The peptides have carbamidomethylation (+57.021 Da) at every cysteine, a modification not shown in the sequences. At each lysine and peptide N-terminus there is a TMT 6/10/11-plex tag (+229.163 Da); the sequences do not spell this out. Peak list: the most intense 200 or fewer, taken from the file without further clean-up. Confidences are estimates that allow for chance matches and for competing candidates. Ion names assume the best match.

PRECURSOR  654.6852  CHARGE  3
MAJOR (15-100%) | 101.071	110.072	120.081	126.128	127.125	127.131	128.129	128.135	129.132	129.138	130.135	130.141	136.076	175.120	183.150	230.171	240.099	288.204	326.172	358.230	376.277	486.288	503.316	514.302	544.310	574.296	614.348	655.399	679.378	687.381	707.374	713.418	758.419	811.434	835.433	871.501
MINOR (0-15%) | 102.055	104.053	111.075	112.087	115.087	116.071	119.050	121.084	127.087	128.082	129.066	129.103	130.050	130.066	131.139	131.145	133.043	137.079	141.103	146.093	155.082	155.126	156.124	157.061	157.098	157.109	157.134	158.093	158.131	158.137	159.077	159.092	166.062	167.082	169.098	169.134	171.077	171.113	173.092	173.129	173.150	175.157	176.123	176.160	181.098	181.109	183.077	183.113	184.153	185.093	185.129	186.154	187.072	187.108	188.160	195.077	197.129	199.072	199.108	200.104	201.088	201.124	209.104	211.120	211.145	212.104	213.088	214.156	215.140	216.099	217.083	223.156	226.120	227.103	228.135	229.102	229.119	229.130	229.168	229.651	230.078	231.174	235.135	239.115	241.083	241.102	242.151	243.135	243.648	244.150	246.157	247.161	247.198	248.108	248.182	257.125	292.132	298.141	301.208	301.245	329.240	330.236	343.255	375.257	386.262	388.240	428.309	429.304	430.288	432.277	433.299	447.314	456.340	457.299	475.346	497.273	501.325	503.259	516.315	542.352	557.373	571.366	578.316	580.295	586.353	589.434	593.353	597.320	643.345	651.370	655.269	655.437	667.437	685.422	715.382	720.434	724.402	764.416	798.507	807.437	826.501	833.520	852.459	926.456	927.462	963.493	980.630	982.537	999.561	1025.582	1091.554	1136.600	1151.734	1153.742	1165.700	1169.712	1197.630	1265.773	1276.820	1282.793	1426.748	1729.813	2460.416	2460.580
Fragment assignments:
* 175.120 = y1 +R
* 246.157 = y2 +A
* 503.259 = y4 +QE
* 574.296 = y5 +A
* 687.381 = y6 +L
* 758.419 = y7 +A
* 871.501 = y8 +L
* 999.561 = y9 +Q
* 358.230 = b1 +Q
* 544.310 = b2 +W
* 707.374 = b3 +Y
* 835.433 = b4 +Q
* 963.493 = b5 +Q
* 1091.554 = b6 +Q
* 157.109 = y1-H2O
* 158.093 = y1-NH3
* 229.130 = y2-NH3
* 982.537 = y9-NH3
* 330.236 = a1
* 516.315 = a2
* 679.378 = a3
* 807.437 = a4
* 101.071 = Imm-Q
* 102.055 = Imm-E
* 112.087 = Imm-R-NH3
* 136.076 = Imm-Y
* 159.092 = Imm-W
* 230.171 = cleaved tag
* 126.128 = tag reporter
* 127.125 = tag reporter
* 127.131 = tag reporter
* 128.129 = tag reporter
* 128.135 = tag reporter
* 129.132 = tag reporter
* 129.138 = tag reporter
* 130.135 = tag reporter
* 130.141 = tag reporter
* 131.139 = tag reporter
* 131.145 = tag reporter
* 137.079 = Imm-Y M+1
* 176.123 = y1 M+1
* 231.174 = cleaved tag M+1
* 247.161 = y2 M+1
Suggested sequence: QWYQQQLALAQEAR
Probability: 99%
Chemical formula: C85[13C]4H137N24[15N]O25
Share of listed intensity explained: 55%
Bond coverage: 12 of 13
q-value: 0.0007
Protein match: Golgin subfamily A member 3 (GOLGA3, Q08378)
Protein positions: 576-589

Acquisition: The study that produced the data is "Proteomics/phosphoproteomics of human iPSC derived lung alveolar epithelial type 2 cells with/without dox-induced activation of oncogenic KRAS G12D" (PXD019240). Sample origin: Homo sapiens. Recorded for this sample: strain: iPSC line with NKX2-1 GFP and SFTPC tdTomato reporters; material: iPSC-derived alveolar epithelial type 2 cells; genotype: doxycycline-inducible KRAS G12D in AAVS1; extract: whole proteome; tmt mix: doxycycline vs vehicle. Digestion enzyme: trypsin. The data come from Q Exactive HF-X. Fragment peaks have been charge-reduced to 1+ wherever their charge could be determined.